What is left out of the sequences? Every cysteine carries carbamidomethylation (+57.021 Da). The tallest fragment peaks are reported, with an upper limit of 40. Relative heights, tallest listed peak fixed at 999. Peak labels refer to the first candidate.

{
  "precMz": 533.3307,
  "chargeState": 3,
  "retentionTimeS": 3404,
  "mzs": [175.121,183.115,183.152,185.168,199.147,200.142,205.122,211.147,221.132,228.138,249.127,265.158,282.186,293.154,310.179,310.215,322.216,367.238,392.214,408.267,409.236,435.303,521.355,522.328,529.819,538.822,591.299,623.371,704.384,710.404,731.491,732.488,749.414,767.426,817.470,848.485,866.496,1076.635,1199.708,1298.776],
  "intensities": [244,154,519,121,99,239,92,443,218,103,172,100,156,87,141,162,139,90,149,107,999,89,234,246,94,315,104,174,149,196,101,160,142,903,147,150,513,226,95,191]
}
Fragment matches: 175.121 (y1 +R) | 409.236 (y3 +PH) | 205.122 (y3++) | 623.371 (y5 +TI) | 710.404 (y6 +S) | 767.426 (y7 +G) | 866.496 (y8 +V) | 538.822 (y10++ +PI) | 310.179 (b3 +N(-17.03)LV) | 392.214 (y3-NH3) | 749.414 (y7-H2O) | 848.485 (y8-H2O) | 529.819 (y10-H2O++) | 293.154 (b3-NH3) | 183.115 (a2) | 282.186 (a3) | 183.152 (internal LP-CO) | 199.147 (internal VV) | 211.147 (internal LP) | 310.215 (internal VLP) | 367.238 (internal PIVG)
Putative peptide: N(-17.03)LVVLPIVGSTIPHR - long shot, 25%

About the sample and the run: Recorded for this sample: material: bacterial cells; medium: meat simulation medium; time: exponential growth phase. Digestion of the proteins employed trypsin. Instrument used: Q Exactive HF-X. Fragmentation used: HCD.